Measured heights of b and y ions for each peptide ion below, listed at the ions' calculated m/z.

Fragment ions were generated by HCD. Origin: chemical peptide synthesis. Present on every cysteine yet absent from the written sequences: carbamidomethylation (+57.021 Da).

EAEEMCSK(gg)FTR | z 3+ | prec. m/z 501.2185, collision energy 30
175.119,22.0 "y1+"
201.087,13.0 "b2+"
212.121,1.0 "y3++"
276.167,35.0 "y2+"
330.130,5.0 "b3+"
333.190,17.0 "y4++"
376.706,23.0 "y5++"
423.235,100.0 "y3+"
456.721,56.0 "y6++"
459.172,2.0 "b4+"
522.242,41.0 "y7++"
586.763,7.0 "y8++"
651.284,5.0 "y9++"
665.373,26.0 "y4+"
686.803,1.0 "y10++"
752.405,60.0 "y5+"
912.436,38.0 "y6+"
1043.476,11.0 "y7+"
1172.519,2.0 "y8+"

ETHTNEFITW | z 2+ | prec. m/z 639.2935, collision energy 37
205.097,100.0 "y1+"
292.127,3.0 "b5++"
306.145,83.0 "y2+"
356.648,1.0 "b6++"
368.156,24.0 "b3+"
469.204,19.0 "b4+"
537.249,4.0 "b9++"
583.247,19.0 "b5+"
712.290,62.0 "b6+"
859.358,39.0 "b7+"
972.442,6.0 "b8+"

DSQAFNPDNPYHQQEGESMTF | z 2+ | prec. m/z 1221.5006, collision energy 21
267.134,38.0 "y2+"
331.125,20.0 "b3+"
398.174,11.0 "y3+"
402.162,69.0 "b4+"
485.206,23.0 "y4+"
549.230,56.0 "b5+"
614.249,6.0 "y5+"
663.273,84.0 "b6+"
671.271,30.0 "y6+"
800.313,22.0 "y7+"
821.848,6.0 "b14++"
875.353,12.0 "b8+"
886.369,11.0 "b15++"
890.368,13.0 "y15++"
914.880,10.0 "b16++"
928.372,6.0 "y8+"
947.389,20.0 "y16++"
979.401,97.0 "b17++"
989.396,29.0 "b9+"
1020.923,21.0 "y17++"
1022.917,66.0 "b18++"
1056.430,32.0 "y9+"
1088.437,72.0 "b19++"
1120.471,14.0 "y19++"
1138.961,100.0 "b20++"
1193.489,9.0 "y10+"
1453.605,20.0 "y12+"

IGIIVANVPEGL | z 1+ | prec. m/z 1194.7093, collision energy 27
284.197,10.0 "b3+"
397.281,9.0 "b4+"
415.219,56.0 "y4+"
496.349,13.0 "b5+"
514.287,10.0 "y5+"
567.386,13.0 "b6+"
628.330,3.0 "y6+"
681.429,36.0 "b7+"
699.367,6.0 "y7+"
780.498,100.0 "b8+"
798.436,3.0 "y8+"
877.551,2.0 "b9+"
911.520,1.0 "y9+"
1006.593,2.0 "b10+"

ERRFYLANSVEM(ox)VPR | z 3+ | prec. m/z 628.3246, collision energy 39
175.119,97.9 "y1+"
221.630,24.0 "b3++"
272.172,56.2 "y2+"
286.151,5.2 "b2+"
295.164,8.3 "b4++"
371.240,21.9 "y3+"
376.696,12.5 "b5++"
433.238,14.6 "b6++"
442.252,4.2 "b3+"
468.756,15.6 "b7++"
518.276,12.5 "y4+"
525.778,29.2 "b8++"
569.294,43.8 "b9++"
589.320,4.2 "b4+"
618.828,35.4 "b10++"
647.318,19.8 "y5+"
683.349,100.0 "b11++"
746.387,6.2 "y6+"
752.384,6.2 "b5+"
756.867,9.4 "b12++"
806.401,3.1 "b13++"
833.419,5.2 "y7+"
865.468,4.2 "b6+"
936.505,5.2 "b7+"
947.461,3.1 "y8+"
1018.499,3.1 "y9+"
1050.548,2.1 "b8+"

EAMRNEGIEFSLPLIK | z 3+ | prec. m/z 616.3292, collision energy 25
147.113,10.0 "y1+"
201.087,4.0 "b2+"
260.197,4.0 "y2+"
335.729,3.0 "y6++"
366.161,1.0 "b6++"
373.281,1.0 "y3+"
394.671,10.0 "b7++"
409.263,23.0 "y7++"
451.213,10.0 "b8++"
470.334,71.0 "y4+"
473.784,5.0 "y8++"
515.735,19.0 "b9++"
530.326,1.0 "y9++"
583.418,21.0 "y5+"
589.269,4.0 "b10++"
602.271,1.0 "b5+"
632.785,4.0 "b11++"
670.450,76.0 "y6+"
731.314,6.0 "b6+"
758.430,4.0 "y13++"
788.336,60.0 "b7+"
817.518,100.0 "y7+"
823.950,16.0 "y14++"
859.469,1.0 "y15++"
901.420,50.0 "b8+"
946.561,78.0 "y8+"
1030.462,28.0 "b9+"
1059.645,1.0 "y9+"
1116.666,1.0 "y10+"

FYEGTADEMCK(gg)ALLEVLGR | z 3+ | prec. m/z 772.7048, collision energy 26
175.119,3.0 "y1+"
232.140,11.0 "y2+"
311.139,36.0 "b2+"
345.224,11.0 "y3+"
440.182,11.0 "b3+"
444.293,12.0 "y4+"
556.843,4.0 "y9++"
573.336,26.0 "y5+"
636.858,7.0 "y10++"
686.420,35.0 "y6+"
702.379,8.0 "y11++"
759.305,4.0 "b12++"
766.900,5.0 "y12++"
784.315,4.0 "b7+"
799.504,23.0 "y7+"
815.847,5.0 "b13++"
824.413,9.0 "y13++"
859.932,19.0 "y14++"
870.541,16.0 "y8+"
910.456,13.0 "y15++"
936.911,4.0 "b15++"
938.966,57.0 "y16++"
1003.488,100.0 "y17++"
1085.019,15.0 "y18++"
1112.679,6.0 "y9+"